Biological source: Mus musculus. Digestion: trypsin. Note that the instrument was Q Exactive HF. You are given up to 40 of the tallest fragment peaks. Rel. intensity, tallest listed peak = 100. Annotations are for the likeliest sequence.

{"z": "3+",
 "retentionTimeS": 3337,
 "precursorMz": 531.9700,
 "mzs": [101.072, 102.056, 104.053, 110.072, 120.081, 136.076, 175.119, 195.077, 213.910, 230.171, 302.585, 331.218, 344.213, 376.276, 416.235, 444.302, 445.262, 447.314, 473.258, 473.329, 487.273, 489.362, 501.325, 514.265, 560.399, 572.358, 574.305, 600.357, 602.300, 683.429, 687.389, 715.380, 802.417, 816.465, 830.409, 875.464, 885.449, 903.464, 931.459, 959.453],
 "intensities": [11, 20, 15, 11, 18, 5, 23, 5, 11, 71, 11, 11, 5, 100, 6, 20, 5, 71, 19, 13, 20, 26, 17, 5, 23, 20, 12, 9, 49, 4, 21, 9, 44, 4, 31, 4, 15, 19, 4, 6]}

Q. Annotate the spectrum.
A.
y1+	376.28
y2+	447.31
y3+	560.40
b1+	331.22
b2+	444.30
b3+	501.33
b4+	572.36
b5+	687.39
b6+	802.42
b7+	903.46
b7-H2O+	885.45
a3+	473.33
a7+	875.46
imm(M)	104.05
tag ion	230.17

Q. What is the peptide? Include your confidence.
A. [TMT6plex]-TLGADDTMLAK[TMT6plex]
Est. probability: 99%
Probable second peptide in the scan: [TMT6plex]-NEEIDEM[Oxidation]IK[TMT6plex] (3+, m/z 532.29): b2+ 473.26, y2+ 489.36, b3+ 602.30, b4+ 715.38, b5+ 830.41, b6+ 959.45